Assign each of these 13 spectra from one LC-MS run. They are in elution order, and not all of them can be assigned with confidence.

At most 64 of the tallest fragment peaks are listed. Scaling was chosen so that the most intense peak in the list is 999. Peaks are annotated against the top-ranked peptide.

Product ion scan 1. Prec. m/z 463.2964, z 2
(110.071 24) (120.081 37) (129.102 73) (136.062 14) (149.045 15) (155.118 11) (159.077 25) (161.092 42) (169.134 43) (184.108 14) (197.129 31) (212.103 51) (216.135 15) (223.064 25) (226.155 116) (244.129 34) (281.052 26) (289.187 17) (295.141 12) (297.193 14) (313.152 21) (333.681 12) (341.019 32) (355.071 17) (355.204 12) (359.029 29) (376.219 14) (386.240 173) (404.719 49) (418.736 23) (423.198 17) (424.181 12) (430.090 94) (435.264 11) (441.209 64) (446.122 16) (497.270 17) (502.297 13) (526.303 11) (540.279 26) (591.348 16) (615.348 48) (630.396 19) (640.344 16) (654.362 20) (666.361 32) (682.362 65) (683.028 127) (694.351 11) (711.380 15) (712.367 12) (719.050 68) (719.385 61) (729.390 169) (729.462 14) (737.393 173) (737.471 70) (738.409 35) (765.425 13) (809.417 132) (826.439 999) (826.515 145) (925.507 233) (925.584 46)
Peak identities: y4++ at 216.135; y5 +A at 502.297; y6 +K at 630.396; y7 +V at 729.462; y8 +P at 826.515; b2 +VP at 197.129; b7 at 737.471; a2 at 169.134; precursor at 925.584
Potential peptides:
1. VPVKAKNVA | 0.90
Another precursor seems to contribute: VPNTQPKAA, charge 2, m/z 463.26; its peaks: y2 at 161.092; y3 at 289.187; y4 at 386.240; b5 at 540.279; y6 at 615.348; y7 at 729.390; b7 at 765.425; y8 at 826.439

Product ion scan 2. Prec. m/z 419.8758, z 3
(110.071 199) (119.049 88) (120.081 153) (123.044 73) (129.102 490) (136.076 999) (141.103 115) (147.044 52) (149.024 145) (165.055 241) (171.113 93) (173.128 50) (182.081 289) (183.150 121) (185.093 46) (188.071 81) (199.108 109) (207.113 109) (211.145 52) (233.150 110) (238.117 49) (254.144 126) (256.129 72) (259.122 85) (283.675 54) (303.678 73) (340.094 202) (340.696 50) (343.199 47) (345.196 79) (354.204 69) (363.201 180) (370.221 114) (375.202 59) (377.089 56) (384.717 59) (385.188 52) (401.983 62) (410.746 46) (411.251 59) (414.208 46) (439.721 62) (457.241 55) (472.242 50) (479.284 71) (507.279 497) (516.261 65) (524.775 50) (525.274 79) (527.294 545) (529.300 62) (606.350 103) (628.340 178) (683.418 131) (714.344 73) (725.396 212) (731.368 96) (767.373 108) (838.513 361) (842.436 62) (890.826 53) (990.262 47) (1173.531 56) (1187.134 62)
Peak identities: y1 +Y at 182.081; b3 +KVD at 343.199; b4 +E at 472.242; b6 +NQ at 714.344; b7 +K at 842.436; b8++ +A at 457.241; b2-NH3 at 211.145; internal KAY at 363.201; Imm-Y at 136.076
Potential peptides:
1. KVDENQKAYY | 0.99

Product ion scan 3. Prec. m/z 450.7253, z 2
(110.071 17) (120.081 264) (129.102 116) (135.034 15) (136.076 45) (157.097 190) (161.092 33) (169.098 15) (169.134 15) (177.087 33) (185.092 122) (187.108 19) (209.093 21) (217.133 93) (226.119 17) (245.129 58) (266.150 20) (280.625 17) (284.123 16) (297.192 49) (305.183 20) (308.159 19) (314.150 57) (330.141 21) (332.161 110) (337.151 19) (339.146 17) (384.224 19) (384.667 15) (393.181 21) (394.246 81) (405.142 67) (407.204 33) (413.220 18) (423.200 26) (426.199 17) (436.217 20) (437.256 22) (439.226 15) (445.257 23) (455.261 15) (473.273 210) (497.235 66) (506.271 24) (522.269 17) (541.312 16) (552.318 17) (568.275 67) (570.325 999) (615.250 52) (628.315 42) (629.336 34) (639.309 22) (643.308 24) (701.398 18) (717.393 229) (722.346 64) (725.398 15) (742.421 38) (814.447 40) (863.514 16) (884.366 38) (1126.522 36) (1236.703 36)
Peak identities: y2 +AA at 161.092; b3 +DPA at 284.123; b5 +AA at 426.199; b6 +A at 497.235; b7 +A at 568.275; b8 +A at 639.309; b4-H2O at 337.151; b9-H2O at 722.346; a2 at 185.092
Potential peptides:
1. DPAAAAAATAA | 0.90
Another precursor seems to contribute: SPFPPAKSA, charge 2, m/z 451.24; its peaks: y2 at 177.087; y3 at 305.183; b3 at 332.161; y5 at 473.273; y6 at 570.325; y7 at 717.393; b7 at 725.398; y8 at 814.447

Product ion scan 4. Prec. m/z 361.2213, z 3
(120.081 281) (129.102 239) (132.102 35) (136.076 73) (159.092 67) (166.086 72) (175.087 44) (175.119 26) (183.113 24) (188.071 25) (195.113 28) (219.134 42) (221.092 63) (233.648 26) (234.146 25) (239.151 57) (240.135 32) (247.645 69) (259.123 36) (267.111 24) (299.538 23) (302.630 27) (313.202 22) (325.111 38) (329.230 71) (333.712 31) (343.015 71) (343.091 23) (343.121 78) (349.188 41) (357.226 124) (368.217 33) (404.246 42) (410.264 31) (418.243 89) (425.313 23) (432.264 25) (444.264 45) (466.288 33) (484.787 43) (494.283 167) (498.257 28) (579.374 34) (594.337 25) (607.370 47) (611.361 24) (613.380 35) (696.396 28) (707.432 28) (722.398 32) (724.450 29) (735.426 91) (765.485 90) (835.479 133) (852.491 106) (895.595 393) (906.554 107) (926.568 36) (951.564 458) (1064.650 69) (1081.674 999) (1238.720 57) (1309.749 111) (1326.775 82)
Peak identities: y1 +L at 132.102; y2 +S at 219.134; b3 +RSL at 357.226; b4 +H at 494.283; b4++ at 247.645; b5 +L at 607.370; b6 +Q at 735.426; b6++ at 368.217; b7++ +K at 432.264; a3 at 329.230; a4 at 466.288; a5 at 579.374; a6 at 707.432
Potential peptides:
1. RSLHLQKSL | 0.90

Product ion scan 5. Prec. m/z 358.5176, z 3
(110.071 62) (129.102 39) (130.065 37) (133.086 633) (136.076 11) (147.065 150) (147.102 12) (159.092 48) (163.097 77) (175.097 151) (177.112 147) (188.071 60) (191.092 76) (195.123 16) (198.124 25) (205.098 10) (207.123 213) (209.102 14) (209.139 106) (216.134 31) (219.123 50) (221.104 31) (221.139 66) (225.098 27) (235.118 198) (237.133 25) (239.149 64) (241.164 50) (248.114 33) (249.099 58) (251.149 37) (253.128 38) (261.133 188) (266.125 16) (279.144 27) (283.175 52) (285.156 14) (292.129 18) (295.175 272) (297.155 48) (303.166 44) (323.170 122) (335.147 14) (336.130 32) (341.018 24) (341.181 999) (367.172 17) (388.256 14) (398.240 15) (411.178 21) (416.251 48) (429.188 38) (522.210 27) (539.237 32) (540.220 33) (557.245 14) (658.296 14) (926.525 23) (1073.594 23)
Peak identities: y1 +W at 205.098; y2 +S at 292.129; y3 +H at 429.188; y4 +Q at 557.245; y5 +T at 658.296; b2 +KS at 216.134; b3 +S at 303.166; b4 +L at 416.251; y3-H2O at 411.178; y4-H2O at 539.237; y4-NH3 at 540.220; b2-H2O at 198.124; b3-H2O at 285.156; b4-H2O at 398.240; a4 at 388.256; Imm-H at 110.071; Imm-W at 159.092
Potential peptides:
1. KSSLTQHSW | 0.90

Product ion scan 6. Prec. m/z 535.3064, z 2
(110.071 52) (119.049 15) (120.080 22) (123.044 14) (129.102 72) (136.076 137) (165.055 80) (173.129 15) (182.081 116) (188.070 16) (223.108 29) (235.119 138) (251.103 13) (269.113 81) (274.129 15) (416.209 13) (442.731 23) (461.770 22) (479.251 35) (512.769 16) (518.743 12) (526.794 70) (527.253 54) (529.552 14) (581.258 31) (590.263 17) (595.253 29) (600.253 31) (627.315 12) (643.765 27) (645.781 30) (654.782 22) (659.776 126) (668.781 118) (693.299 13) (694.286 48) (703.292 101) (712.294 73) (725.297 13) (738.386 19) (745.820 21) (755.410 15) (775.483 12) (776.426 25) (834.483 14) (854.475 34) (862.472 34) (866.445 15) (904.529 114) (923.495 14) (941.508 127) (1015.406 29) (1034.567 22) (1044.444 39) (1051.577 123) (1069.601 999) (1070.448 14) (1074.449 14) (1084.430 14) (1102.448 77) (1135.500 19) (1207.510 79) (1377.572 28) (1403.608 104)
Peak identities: y5 at 627.315; y6 +K at 755.410; y7 +V at 854.475; y8 +S at 941.508; b7 at 775.483; b8 +E at 904.529; y6-NH3 at 738.386; y8-H2O at 923.495; precursor-NH3++ at 526.794; precursor at 1069.601; Imm-F at 120.080
Potential peptides:
1. KSVKKGFEF | 0.90

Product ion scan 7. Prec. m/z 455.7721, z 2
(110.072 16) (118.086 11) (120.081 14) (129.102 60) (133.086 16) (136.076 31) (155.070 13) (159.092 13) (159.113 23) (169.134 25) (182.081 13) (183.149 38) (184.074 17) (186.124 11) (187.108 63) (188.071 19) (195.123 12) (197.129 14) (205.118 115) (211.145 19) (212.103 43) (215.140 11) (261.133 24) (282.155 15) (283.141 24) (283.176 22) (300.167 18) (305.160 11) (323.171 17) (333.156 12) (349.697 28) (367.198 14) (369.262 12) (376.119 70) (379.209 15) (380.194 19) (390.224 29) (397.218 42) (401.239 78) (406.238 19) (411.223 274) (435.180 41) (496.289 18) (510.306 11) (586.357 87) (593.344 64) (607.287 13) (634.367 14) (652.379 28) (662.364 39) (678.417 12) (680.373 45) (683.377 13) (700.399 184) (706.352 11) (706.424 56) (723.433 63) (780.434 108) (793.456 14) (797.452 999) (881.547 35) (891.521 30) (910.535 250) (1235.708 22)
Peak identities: y1 +V at 118.086; y2 +S at 205.118; y4 +PV at 401.239; y6 +GK at 586.357; y7 +N at 700.399; y8 +P at 797.452; b2 +LP at 211.145; b5 +NGK at 510.306; b7 +PV at 706.424; b8 +S at 793.456; y2-H2O at 187.108; y7-NH3 at 683.377; y8-H2O++ at 390.224; a2 at 183.149; precursor at 910.535; internal PV-CO at 169.134; internal GK at 186.124; internal PV at 197.129; internal PN at 212.103; internal GKP at 283.176; internal NGK at 300.167; internal PNGK at 397.218; internal PNGKPV at 593.344
Potential peptides:
1. LPNGKPVSV | 0.99

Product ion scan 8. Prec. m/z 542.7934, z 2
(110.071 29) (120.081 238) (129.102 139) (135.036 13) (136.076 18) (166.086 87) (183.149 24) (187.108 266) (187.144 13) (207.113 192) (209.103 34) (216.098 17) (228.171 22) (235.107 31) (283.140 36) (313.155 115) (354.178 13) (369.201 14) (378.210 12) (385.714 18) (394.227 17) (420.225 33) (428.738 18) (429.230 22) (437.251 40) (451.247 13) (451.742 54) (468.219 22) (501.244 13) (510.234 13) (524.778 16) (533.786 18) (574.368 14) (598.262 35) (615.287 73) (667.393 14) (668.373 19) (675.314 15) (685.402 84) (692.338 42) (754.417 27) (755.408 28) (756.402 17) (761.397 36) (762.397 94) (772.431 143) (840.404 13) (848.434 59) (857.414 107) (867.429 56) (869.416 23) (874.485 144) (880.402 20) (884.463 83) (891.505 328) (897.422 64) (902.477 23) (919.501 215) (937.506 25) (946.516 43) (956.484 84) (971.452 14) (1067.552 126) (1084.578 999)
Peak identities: y1 +F at 166.086; y2 +F at 313.155; y7 at 857.414; y8 +V at 956.484; b2 +KV at 228.171; b6 at 685.402; b7 +S at 772.431; b8 +F at 919.501; y4-H2O at 510.234; b6-H2O at 667.393; b6-NH3 at 668.373; b7-H2O at 754.417; b7-NH3 at 755.408; b7-NH3++ at 378.210; b8-NH3 at 902.477; b8-H2O++ at 451.247; b8-NH3++ at 451.742; a8 at 891.505; precursor-H2O++ at 533.786; precursor at 1084.578; Imm-F at 120.081
Potential peptides:
1. KVKNSQSFF | 0.99

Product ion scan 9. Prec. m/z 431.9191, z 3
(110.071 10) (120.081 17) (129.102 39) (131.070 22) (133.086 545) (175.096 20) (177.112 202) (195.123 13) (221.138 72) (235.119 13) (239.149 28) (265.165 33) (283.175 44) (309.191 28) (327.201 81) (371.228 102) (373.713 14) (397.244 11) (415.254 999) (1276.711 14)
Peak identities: Imm-F at 120.081
Potential peptides:
1. KVDEVKSTIKF | 0.45
2. another sequence or form | 0.55

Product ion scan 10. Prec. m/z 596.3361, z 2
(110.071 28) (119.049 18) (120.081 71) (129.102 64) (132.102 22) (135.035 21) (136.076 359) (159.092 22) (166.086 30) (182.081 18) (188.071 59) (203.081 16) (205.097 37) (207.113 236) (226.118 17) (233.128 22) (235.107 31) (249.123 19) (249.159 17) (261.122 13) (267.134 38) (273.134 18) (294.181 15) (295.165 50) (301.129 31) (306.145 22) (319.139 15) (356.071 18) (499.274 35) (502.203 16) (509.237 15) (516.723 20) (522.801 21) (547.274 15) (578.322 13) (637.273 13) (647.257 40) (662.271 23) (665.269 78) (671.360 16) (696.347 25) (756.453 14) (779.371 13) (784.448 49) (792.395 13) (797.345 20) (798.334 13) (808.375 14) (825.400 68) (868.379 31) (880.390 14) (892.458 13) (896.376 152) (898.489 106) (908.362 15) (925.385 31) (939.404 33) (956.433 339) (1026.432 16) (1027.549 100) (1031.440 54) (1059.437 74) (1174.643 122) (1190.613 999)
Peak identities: y1 +F at 166.086; y2 +K at 294.181; b5 at 671.360; b6 +L at 784.448; b7 +N at 898.489; a6 at 756.453; Imm-F at 120.081; Imm-W at 159.092
Potential peptides:
1. ISRQWLNKF | 0.90
Another precursor seems to contribute: AYMERMNYI, charge 2, m/z 595.77; its peaks: y1 at 132.102; b2 at 235.107; y2 at 295.165; y5 at 696.347; b7 at 896.376; y7 at 956.433; b8 at 1059.437

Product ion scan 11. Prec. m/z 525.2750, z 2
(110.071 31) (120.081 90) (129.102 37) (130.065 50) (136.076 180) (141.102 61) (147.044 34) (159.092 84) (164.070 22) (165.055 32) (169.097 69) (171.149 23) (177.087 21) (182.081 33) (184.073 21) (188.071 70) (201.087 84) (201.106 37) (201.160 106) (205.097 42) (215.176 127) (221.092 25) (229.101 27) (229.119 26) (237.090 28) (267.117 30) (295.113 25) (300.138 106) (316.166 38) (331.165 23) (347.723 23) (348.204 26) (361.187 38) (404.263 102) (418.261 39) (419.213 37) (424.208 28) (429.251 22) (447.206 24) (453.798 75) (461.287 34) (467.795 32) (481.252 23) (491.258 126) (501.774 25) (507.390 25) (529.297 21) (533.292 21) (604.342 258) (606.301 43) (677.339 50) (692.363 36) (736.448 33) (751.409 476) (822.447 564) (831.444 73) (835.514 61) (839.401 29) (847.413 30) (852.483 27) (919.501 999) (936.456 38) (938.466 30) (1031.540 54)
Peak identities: y7 at 839.401; y8 +P at 936.456; b4 at 461.287; b7 +PSW at 831.444; y2-H2O at 201.087; Imm-H at 110.071; Imm-W at 159.092
Potential peptides:
1. LPLHPSWEA | 0.90

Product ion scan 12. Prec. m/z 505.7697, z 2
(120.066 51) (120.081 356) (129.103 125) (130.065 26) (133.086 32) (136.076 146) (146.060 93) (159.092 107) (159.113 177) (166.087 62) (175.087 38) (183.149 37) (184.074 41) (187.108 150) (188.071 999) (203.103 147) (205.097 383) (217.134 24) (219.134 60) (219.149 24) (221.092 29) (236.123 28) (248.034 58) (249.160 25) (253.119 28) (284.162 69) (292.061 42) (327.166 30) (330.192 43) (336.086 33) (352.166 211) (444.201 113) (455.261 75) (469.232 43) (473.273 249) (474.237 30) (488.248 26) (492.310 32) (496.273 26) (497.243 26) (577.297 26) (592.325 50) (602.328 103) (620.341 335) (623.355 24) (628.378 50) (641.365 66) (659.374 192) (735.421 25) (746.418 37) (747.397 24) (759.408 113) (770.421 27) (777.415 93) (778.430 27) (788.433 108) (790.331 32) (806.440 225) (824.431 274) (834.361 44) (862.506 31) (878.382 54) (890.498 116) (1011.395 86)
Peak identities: y1 +W at 205.097; y2 +F at 352.166; y7 at 824.431; b2 +SV at 187.108; b5 +KTG at 473.273; b7 +SV at 659.374; b7++ at 330.192; b8 +F at 806.440; b5-H2O at 455.261; b7-H2O at 641.365; b8-H2O at 788.433; a2 at 159.113; Imm-F at 120.081; Imm-W at 159.092
Potential peptides:
1. SVKTGSVFW | 0.98

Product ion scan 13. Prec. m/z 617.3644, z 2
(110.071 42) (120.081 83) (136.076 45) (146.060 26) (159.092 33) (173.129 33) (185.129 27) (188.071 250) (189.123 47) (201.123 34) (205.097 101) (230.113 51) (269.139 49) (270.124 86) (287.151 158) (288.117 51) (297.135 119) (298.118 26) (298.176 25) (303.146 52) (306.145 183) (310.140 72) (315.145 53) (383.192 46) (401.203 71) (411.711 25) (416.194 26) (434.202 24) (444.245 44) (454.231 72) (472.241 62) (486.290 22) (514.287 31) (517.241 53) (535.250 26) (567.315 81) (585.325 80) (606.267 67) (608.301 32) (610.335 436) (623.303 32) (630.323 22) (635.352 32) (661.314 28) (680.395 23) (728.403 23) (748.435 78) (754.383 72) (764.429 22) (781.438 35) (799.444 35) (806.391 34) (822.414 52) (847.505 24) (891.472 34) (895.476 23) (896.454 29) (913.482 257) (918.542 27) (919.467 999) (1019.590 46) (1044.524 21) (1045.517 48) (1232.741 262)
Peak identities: y5 at 635.352; y6 +L at 748.435; y7 +V at 847.505; y8 +A at 918.542; y9 +T at 1019.590; b5 at 486.290; b3-H2O at 298.176; Imm-F at 120.081
Potential peptides:
1. LTTAVLAERLF | 0.90

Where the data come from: Taxon: Homo sapiens. Experimental condition: material: primary tumor tissue (colon); clinical group: colorectal adenocarcinoma; extract: HLA class I peptides (W6/32 immunoprecipitation). Keep in mind that nobody digested this sample with a protease before measuring it. Acquisition instrument: Orbitrap Ascend.